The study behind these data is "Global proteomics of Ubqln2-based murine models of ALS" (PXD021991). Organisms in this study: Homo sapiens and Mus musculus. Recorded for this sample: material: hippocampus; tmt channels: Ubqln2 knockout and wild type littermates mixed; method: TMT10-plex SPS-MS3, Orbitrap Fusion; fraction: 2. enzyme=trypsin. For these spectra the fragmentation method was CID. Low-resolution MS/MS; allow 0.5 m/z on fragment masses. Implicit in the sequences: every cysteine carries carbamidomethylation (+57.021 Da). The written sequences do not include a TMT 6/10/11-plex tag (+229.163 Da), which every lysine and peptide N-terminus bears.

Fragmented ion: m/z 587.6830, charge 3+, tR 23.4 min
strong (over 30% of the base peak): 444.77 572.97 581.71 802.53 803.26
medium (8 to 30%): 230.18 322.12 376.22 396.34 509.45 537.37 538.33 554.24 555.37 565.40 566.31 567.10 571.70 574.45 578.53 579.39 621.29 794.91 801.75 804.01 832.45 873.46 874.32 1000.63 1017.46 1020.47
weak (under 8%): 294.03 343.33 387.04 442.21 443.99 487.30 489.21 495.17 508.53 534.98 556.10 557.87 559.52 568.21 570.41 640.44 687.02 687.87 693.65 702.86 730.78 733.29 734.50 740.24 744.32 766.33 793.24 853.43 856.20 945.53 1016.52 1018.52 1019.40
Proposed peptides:
  GKEDEGTPIK | 0.98
Modified residues: only the fixed ones
Formula: C69[13C]12H136N15[15N]3O24
Monoisotopic mass: 1760.0288 Da
Precursor error: -1.0 ppm
Backbone bonds with an ion: 5 of 9
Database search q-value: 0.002
Taxon: Mus musculus
Measured neutral mass: 1760.027 Da
Peak annotations: 376.22 (y1), 489.21 (y2), 744.32 (y5), 873.46 (y6), 559.52 (y8^2), 444.77 (b4^2), 1017.46 (b5), 509.45 (b5^2), 579.39 (b7-H2O^2), 581.71 (precursor-H2O^3), 874.32 (y6 13C), 1018.52 (b5 13C)